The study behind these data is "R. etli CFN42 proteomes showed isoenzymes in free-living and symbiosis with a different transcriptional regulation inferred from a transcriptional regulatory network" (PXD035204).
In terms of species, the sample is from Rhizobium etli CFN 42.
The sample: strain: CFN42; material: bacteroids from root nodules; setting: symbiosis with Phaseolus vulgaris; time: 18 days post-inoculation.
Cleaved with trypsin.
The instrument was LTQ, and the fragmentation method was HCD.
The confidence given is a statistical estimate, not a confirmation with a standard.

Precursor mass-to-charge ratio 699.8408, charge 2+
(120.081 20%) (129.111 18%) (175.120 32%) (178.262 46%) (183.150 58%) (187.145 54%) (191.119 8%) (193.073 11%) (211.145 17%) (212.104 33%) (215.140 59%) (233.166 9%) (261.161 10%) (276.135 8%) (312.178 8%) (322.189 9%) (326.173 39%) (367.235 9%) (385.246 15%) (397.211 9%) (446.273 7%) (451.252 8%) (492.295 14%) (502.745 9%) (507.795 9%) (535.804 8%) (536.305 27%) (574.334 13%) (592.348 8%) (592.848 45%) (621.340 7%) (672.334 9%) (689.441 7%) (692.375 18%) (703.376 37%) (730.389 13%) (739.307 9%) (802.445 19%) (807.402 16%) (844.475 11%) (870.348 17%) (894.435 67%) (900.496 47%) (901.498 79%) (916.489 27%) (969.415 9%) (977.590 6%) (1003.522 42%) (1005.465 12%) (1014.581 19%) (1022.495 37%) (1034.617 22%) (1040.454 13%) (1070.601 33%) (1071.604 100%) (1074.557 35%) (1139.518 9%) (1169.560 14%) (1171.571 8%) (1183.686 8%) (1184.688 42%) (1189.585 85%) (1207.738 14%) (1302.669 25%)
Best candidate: GTAFQSDAEGIFR, confident
Chemical formula: C61H91N17O21
Calculated monoisotopic mass: 1397.6575 Da
Protein match: Probable sugar ABC transporter, substrate-binding protein (RHE_PB00150, Q2K274)
Protein positions: 377-389
Organism: Rhizobium etli
Observed mass: 1397.667 Da
Stretches of unproven order: G1-A3, G10-I11
Interpreted peaks: y8 (894.44), y9 (1022.50), b3-H2O (212.10), y1 (175.12), imm(F) (120.08), y6 (692.38), y7 (807.40), y10 (1169.56), y4 (492.30), y9-NH3 (1005.47), y2 (322.19), y9-H2O++ (502.75), y5 (621.34)
Likely interfering peptide: FLVAVMSSETC(cam)R, charge 2, m/z 700.34; its peaks: b2 (261.16), y6 (739.31), y7 (870.35), y8 (969.42), y9 (1040.45), y10 (1139.52)